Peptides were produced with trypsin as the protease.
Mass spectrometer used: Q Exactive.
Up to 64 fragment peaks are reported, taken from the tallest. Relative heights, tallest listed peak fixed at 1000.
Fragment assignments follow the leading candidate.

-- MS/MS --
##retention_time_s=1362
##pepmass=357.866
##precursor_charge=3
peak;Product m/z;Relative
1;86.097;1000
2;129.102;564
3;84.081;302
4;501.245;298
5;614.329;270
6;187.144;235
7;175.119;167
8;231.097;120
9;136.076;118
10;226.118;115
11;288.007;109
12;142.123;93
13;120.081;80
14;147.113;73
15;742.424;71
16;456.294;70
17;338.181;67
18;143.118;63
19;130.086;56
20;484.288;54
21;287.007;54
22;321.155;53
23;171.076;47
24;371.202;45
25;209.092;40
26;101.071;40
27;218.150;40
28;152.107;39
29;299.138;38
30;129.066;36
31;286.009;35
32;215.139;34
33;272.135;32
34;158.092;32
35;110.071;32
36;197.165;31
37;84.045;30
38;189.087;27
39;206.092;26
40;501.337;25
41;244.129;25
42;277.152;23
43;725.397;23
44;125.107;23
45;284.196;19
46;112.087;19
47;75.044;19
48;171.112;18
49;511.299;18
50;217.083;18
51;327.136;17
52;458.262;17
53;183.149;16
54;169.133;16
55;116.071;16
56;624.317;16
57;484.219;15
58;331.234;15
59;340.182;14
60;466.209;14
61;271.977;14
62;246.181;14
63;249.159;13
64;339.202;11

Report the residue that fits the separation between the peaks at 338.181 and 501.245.
The step is 163.064; tyrosine (Y) has residue mass 163.063 and matches it.

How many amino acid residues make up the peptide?
Number of residues: 8.

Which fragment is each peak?
175.119	y1
338.181	y2
501.245	y3
614.329	y4
742.424	y5
215.139	b2
458.262	b4
158.092	y1-NH3
321.155	y2-NH3
484.219	y3-NH3
725.397	y5-NH3
187.144	a2
189.087	internal TD-CO
217.083	internal TD
244.129	internal DK
249.159	internal IY-CO
277.152	internal IY
299.138	internal YY-CO
327.136	internal YY
84.081	imm. K-NH3
86.097	imm. L/I
112.087	imm. R-NH3
136.076	imm. Y

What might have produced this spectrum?
LTDKIYYR, secure, 99%